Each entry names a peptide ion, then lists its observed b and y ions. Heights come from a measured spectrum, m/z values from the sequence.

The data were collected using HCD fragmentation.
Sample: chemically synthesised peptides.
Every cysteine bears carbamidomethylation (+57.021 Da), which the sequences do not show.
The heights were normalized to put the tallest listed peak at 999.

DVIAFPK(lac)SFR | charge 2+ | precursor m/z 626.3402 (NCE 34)
	m_z:706.388 RelativeIntensity:999 ann:y5
	m_z:924.494 RelativeIntensity:879 ann:y7
	m_z:853.457 RelativeIntensity:671 ann:y6
	m_z:215.103 RelativeIntensity:465 ann:b2
	m_z:328.187 RelativeIntensity:336 ann:b3
	m_z:1037.578 RelativeIntensity:275 ann:y8
	m_z:353.698 RelativeIntensity:195 ann:y5^2
	m_z:175.119 RelativeIntensity:185 ann:y1
	m_z:399.224 RelativeIntensity:126 ann:b4
	m_z:427.232 RelativeIntensity:107 ann:y6^2
	m_z:409.219 RelativeIntensity:56 ann:y3
	m_z:609.336 RelativeIntensity:39 ann:y4
	m_z:322.187 RelativeIntensity:14 ann:y2

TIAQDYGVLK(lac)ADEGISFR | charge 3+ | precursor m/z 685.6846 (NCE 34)
	m_z:894.432 RelativeIntensity:999 ann:y8
	m_z:823.394 RelativeIntensity:752 ann:y7
	m_z:708.367 RelativeIntensity:613 ann:y6
	m_z:579.325 RelativeIntensity:603 ann:y5
	m_z:175.119 RelativeIntensity:456 ann:y1
	m_z:1094.548 RelativeIntensity:414 ann:y9
	m_z:409.219 RelativeIntensity:334 ann:y3
	m_z:215.139 RelativeIntensity:285 ann:b2
	m_z:1207.632 RelativeIntensity:206 ann:y10
	m_z:848.415 RelativeIntensity:130 ann:b8
	m_z:322.187 RelativeIntensity:74 ann:y2
	m_z:749.346 RelativeIntensity:64 ann:b7
	m_z:286.176 RelativeIntensity:56 ann:b3
	m_z:522.303 RelativeIntensity:52 ann:y4
	m_z:1363.722 RelativeIntensity:49 ann:y12
	m_z:547.777 RelativeIntensity:44 ann:y9^2
	m_z:961.499 RelativeIntensity:43 ann:b9
	m_z:529.262 RelativeIntensity:32 ann:b5

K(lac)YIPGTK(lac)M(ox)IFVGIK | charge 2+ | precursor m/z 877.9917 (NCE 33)
	m_z:364.187 RelativeIntensity:999 ann:b2
	m_z:1278.713 RelativeIntensity:616 ann:y11
	m_z:477.271 RelativeIntensity:608 ann:b3
	m_z:639.860 RelativeIntensity:388 ann:y11^2
	m_z:147.113 RelativeIntensity:182 ann:y1
	m_z:317.218 RelativeIntensity:142 ann:y3
	m_z:563.355 RelativeIntensity:81 ann:y5
	m_z:1023.591 RelativeIntensity:76 ann:y8
	m_z:676.439 RelativeIntensity:69 ann:y6
	m_z:1181.660 RelativeIntensity:61 ann:y10
	m_z:631.345 RelativeIntensity:60 ann:b5
	m_z:416.287 RelativeIntensity:58 ann:y4
	m_z:823.475 RelativeIntensity:47 ann:y7
	m_z:696.402 RelativeIntensity:37 ann:y12^2
	m_z:1391.797 RelativeIntensity:36 ann:y12
	m_z:260.197 RelativeIntensity:29 ann:y2
	m_z:540.276 RelativeIntensity:21 ann:b8^2

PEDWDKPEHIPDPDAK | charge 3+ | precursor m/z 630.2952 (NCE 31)
	m_z:430.230 RelativeIntensity:999 ann:y4
	m_z:642.309 RelativeIntensity:753 ann:y6
	m_z:218.150 RelativeIntensity:646 ann:y2
	m_z:147.113 RelativeIntensity:423 ann:y1
	m_z:342.130 RelativeIntensity:401 ann:b3
	m_z:227.103 RelativeIntensity:394 ann:b2
	m_z:1118.548 RelativeIntensity:275 ann:y10
	m_z:1247.569 RelativeIntensity:229 ann:b10
	m_z:730.328 RelativeIntensity:212 ann:b12^2
	m_z:567.746 RelativeIntensity:210 ann:b9^2
	m_z:624.288 RelativeIntensity:194 ann:b10^2
	m_z:755.393 RelativeIntensity:113 ann:y7
	m_z:681.338 RelativeIntensity:101 ann:y12^2
	m_z:1134.485 RelativeIntensity:98 ann:b9
	m_z:643.236 RelativeIntensity:95 ann:b5
	m_z:831.892 RelativeIntensity:82 ann:y14^2
	m_z:896.413 RelativeIntensity:80 ann:y15^2
	m_z:997.426 RelativeIntensity:80 ann:b8
	m_z:321.658 RelativeIntensity:67 ann:y6^2
	m_z:623.825 RelativeIntensity:64 ann:y11^2
	m_z:333.177 RelativeIntensity:55 ann:y3
	m_z:836.368 RelativeIntensity:52 ann:b14^2
	m_z:774.378 RelativeIntensity:47 ann:y13^2
	m_z:771.331 RelativeIntensity:44 ann:b6
	m_z:446.730 RelativeIntensity:24 ann:y8^2
	m_z:528.209 RelativeIntensity:21 ann:b4
	m_z:434.695 RelativeIntensity:11 ann:b7^2

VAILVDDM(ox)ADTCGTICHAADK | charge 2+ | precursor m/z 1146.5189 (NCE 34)
	m_z:284.197 RelativeIntensity:999 ann:b3
	m_z:397.281 RelativeIntensity:350 ann:b4
	m_z:171.113 RelativeIntensity:275 ann:b2
	m_z:541.273 RelativeIntensity:227 ann:y5
	m_z:404.214 RelativeIntensity:212 ann:y4
	m_z:333.177 RelativeIntensity:190 ann:y3
	m_z:147.113 RelativeIntensity:150 ann:y1
	m_z:262.140 RelativeIntensity:122 ann:y2

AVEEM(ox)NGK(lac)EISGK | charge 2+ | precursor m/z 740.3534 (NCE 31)
	m_z:291.166 RelativeIntensity:999 ann:y3
	m_z:147.113 RelativeIntensity:380 ann:y1
	m_z:904.473 RelativeIntensity:325 ann:y8
	m_z:790.430 RelativeIntensity:311 ann:y7
	m_z:300.155 RelativeIntensity:291 ann:b3
	m_z:533.293 RelativeIntensity:269 ann:y5
	m_z:1051.509 RelativeIntensity:257 ann:y9
	m_z:171.113 RelativeIntensity:246 ann:b2
	m_z:404.250 RelativeIntensity:197 ann:y4
	m_z:204.134 RelativeIntensity:161 ann:y2
	m_z:1180.551 RelativeIntensity:108 ann:y10
	m_z:1309.594 RelativeIntensity:85 ann:y11
	m_z:733.409 RelativeIntensity:29 ann:y6
	m_z:1076.456 RelativeIntensity:20 ann:b9
	m_z:690.276 RelativeIntensity:17 ann:b6